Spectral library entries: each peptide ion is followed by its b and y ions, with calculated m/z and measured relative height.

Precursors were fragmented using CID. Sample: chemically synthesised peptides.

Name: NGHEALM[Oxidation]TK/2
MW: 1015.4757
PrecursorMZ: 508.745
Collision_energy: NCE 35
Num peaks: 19
147.113 2 y1
172.072 1 b2
248.160 4 y2
255.109 1 b5(2+)
309.131 9 b3
385.169 2 b7(2+)
395.196 30 y3
423.213 100 y7(2+)
438.173 9 b4
451.724 18 y8(2+)
508.280 1 y4
509.210 1 b5
579.317 15 y5
622.294 5 b6
708.360 28 y6
769.330 7 b7
845.419 2 y7
870.377 4 b8
902.440 2 y8

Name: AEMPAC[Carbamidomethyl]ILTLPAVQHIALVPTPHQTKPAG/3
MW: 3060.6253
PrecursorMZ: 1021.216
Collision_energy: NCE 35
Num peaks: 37
332.127 5 b3
372.224 1 y4
418.225 3 y8(2+)
429.180 4 b4
473.272 3 y5
500.217 2 b5
517.275 1 y10(2+)
566.809 4 y11(2+)
601.330 6 y6
623.351 3 y12(2+)
660.248 16 b6
715.412 5 y14(2+)
738.389 7 y7
773.332 39 b7
783.941 5 y15(2+)
835.442 12 y8
847.970 8 y16(2+)
873.458 7 b16(2+)
886.416 38 b8
897.505 2 y17(2+)
933.023 13 y18(2+)
936.490 14 y9
965.518 25 b18(2+)
987.464 25 b9
1033.542 100 y10
1038.092 89 y20(2+)
1100.548 50 b10
1132.611 17 y11
1197.601 2 b11
1231.158 3 b23(2+)
1245.695 8 y12
1317.233 31 y25(2+)
1367.706 6 b13
1409.759 11 b26(2+)
1429.816 2 y14
1694.934 4 y16
1816.945 2 b17

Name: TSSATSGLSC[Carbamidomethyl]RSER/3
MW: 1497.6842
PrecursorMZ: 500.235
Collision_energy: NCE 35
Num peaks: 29
175.119 2 y1
189.087 9 b2
196.100 1 y3(2+)
274.151 1 y4(2+)
276.119 1 b3
304.162 1 y2
347.156 4 b4
354.166 1 y5(2+)
391.194 1 y3
397.682 3 y6(2+)
448.204 3 b5
454.224 4 y7(2+)
482.735 22 y8(2+)
526.251 12 y9(2+)
547.295 1 y4
576.775 47 y10(2+)
592.257 2 b7
598.272 1 b12(2+)
612.294 17 y11(2+)
655.810 100 y12(2+)
662.794 2 b13(2+)
699.326 8 y13(2+)
705.341 1 b8
707.325 1 y5
792.373 1 b9
952.404 1 b10
964.463 1 y8
1051.495 1 y9
1195.537 1 b12

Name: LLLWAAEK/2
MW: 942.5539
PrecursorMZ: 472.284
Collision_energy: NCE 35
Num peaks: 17
147.113 1 y1
209.618 1 y4(2+)
227.175 35 b2
276.155 1 y2
302.658 1 y5(2+)
340.259 8 b3
347.193 2 y3
359.200 6 y6(2+)
415.742 1 y7(2+)
418.230 6 y4
526.339 2 b4
597.376 1 b5
604.309 26 y5
668.413 1 b6
717.393 100 y6
797.456 2 b7
830.477 4 y7

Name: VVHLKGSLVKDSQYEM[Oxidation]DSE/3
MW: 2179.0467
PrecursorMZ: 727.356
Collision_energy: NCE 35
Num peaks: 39
235.092 5 y2
336.203 6 b3
350.119 7 y3
361.221 1 b7(2+)
417.763 2 b8(2+)
449.287 5 b4
467.298 4 b9(2+)
497.155 11 y4
531.345 17 b10(2+)
577.382 5 b5
588.859 19 b11(2+)
624.240 7 y10(2+)
626.197 11 y5
632.375 12 b12(2+)
634.404 7 b6
696.404 50 b13(2+)
721.436 1 b7
730.316 1 y12(2+)
777.936 61 b14(2+)
789.261 18 y6
802.343 3 y14(2+)
834.520 9 b8
842.457 64 b15(2+)
866.391 6 y15(2+)
915.975 64 b16(2+)
917.319 28 y7
922.933 5 y16(2+)
933.588 20 b9
973.488 82 b17(2+)
991.462 26 y17(2+)
1004.351 5 y8
1017.004 100 b18(2+)
1040.996 1 y18(2+)
1061.683 2 b10
1119.378 5 y9
1176.710 1 b11
1247.473 2 y10
1263.742 1 b12
1346.542 1 y11

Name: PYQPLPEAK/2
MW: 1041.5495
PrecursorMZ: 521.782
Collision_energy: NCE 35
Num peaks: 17
218.150 7 y2
261.123 23 b2
279.168 1 y5(2+)
347.193 1 y3
389.182 58 b3
391.724 2 y7(2+)
444.245 11 y4
473.256 2 y8(2+)
486.235 1 b4
557.329 1 y5
599.319 6 b5
654.382 100 y6
696.372 1 b6
782.441 22 y7
825.414 13 b7
896.451 2 b8
945.504 5 y8

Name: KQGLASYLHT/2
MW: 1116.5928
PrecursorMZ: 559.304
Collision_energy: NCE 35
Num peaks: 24
249.655 1 b5(2+)
257.124 20 y2
257.161 20 b2
293.171 1 b6(2+)
310.656 1 y5(2+)
314.182 1 b3
346.174 1 y6(2+)
370.208 5 y3
374.703 1 b7(2+)
427.266 8 b4
431.227 1 y8(2+)
431.245 1 b8(2+)
495.256 7 y9(2+)
498.303 6 b5
533.272 16 y4
585.336 5 b6
620.304 12 y5
691.341 16 y6
748.399 8 b7
804.425 3 y7
861.446 100 y8
861.483 100 b8
989.505 28 y9
998.542 1 b9

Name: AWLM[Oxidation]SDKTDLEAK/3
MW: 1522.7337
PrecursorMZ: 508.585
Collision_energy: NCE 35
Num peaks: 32
147.113 1 y1
174.100 1 y3(2+)
218.150 3 y2
258.124 15 b2
288.155 1 y5(2+)
338.679 1 y6(2+)
347.193 1 y3
371.208 2 b3
402.727 1 y7(2+)
424.702 2 b7(2+)
460.240 3 y8(2+)
460.277 3 y4
475.226 3 b8(2+)
518.243 1 b4
532.740 2 b9(2+)
575.304 3 y5
577.274 11 y10(2+)
589.282 8 b10(2+)
605.275 1 b5
633.816 100 y11(2+)
653.803 2 b11(2+)
676.351 2 y6
689.321 2 b12(2+)
720.302 1 b6
726.856 4 y12(2+)
804.446 1 y7
848.397 1 b7
919.473 1 y8
949.445 1 b8
1006.505 1 y9
1064.472 1 b9
1177.556 1 b10

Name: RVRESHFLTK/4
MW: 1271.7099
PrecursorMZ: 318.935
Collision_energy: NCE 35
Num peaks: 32
138.097 1 b3(3+)
147.113 5 y1
181.112 1 b4(3+)
181.126 1 y3(2+)
206.643 1 b3(2+)
210.122 1 b5(3+)
248.160 19 y2
254.660 31 y4(2+)
255.809 22 b6(3+)
256.177 22 b2
271.164 6 b4(2+)
287.820 1 y7(3+)
304.831 15 b7(3+)
323.190 1 y5(2+)
339.854 1 y8(3+)
342.526 6 b8(3+)
361.245 32 y3
366.706 4 y6(2+)
372.877 1 y9(3+)
376.209 9 b9(3+)
383.209 100 b6(2+)
412.278 1 b3
431.227 1 y7(2+)
456.744 28 b7(2+)
508.313 10 y4
509.277 3 y8(2+)
513.286 15 b8(2+)
541.320 1 b4
558.812 1 y9(2+)
563.809 1 b9(2+)
628.353 1 b5
645.372 1 y5